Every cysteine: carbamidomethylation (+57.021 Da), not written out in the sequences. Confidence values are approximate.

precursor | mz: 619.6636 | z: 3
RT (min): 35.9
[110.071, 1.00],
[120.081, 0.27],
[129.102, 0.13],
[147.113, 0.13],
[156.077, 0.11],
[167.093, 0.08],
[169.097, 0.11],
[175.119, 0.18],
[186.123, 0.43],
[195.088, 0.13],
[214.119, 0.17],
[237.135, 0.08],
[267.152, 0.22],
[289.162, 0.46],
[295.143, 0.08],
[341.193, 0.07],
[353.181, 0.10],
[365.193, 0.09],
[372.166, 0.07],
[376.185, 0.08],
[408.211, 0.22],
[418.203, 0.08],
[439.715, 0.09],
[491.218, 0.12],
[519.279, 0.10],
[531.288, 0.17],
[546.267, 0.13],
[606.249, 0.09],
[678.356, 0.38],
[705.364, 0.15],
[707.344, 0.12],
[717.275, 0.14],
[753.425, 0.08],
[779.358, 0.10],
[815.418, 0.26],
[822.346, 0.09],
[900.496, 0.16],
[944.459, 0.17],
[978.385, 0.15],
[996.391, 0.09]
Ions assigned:
m/z 147.113: y1
m/z 341.193: y3
m/z 753.425: y7
m/z 900.496: y8
m/z 519.279: y9²⁺
m/z 815.418: y14²⁺
m/z 365.193: b3
m/z 707.344: b6
m/z 129.102: y1-H2O
m/z 110.071: immonium H
m/z 120.081: immonium F
First choice: INHVQDIHFEAVIGHK
Assignment confidence: 0.99
Elemental formula: C84H129N25O23
Calculated mass: 1855.9693 Da
Protein: 17beta-estradiol 17-dehydrogenase (HSD17B13, Q29RS1)
Protein positions: 281-296
Species: Bos taurus

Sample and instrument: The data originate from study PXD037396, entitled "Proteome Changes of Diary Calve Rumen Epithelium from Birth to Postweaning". Organism: Bos taurus. Sample conditions: strain: Holstein; material: rumen epithelium. Enzyme: trypsin. Measured on Q Exactive HF (HCD).